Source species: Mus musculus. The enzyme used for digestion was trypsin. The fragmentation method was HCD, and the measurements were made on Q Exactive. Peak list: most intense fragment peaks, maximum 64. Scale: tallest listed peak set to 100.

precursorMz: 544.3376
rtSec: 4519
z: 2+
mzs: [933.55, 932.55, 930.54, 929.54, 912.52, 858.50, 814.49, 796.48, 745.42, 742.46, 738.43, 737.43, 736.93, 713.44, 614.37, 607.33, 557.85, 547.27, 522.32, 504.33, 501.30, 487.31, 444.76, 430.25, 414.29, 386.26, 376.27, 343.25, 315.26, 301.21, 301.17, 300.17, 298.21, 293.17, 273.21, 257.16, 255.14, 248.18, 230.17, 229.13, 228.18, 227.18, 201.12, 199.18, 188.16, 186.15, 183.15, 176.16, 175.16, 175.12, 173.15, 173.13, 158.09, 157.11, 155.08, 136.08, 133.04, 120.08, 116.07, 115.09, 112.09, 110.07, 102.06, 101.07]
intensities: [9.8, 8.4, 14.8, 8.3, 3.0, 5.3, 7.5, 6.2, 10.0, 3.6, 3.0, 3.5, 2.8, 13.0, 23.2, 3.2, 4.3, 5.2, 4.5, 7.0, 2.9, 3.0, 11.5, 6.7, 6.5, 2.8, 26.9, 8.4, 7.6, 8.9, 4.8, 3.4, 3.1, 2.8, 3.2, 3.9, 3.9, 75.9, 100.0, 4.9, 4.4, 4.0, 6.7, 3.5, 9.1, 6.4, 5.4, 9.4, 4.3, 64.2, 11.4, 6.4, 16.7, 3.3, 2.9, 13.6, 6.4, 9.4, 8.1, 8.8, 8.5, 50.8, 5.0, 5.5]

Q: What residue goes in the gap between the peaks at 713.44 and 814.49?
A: The match is threonine (T): gap 101.05, residue mass 101.05.

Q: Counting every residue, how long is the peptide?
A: It contains 8 residues.

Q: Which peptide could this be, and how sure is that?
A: [+229.1629]-LAEAVTVR - confident

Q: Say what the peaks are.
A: 230.17 cleaved tag, 175.12 y1, 614.37 b4, 158.09 y1-NH3, 713.44 b5, 745.42 y7, 112.09 immonium R-NH3, 343.25 b1, 315.26 a1, 814.49 b6, 414.29 b2, 796.48 b6-H2O, 102.06 immonium E, 257.16 y2-NH3, 157.11 y1-H2O

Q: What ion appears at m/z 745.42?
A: Ion y7 is the peak at m/z 745.42: the last 7 residues (AEAVTVR), charge 1+.

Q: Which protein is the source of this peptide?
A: Unconventional myosin-IXa (Myo9a, Q8C170), residues 488 to 495.

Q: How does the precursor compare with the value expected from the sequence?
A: m/z (calc) = 544.3373; error = +0.6 ppm.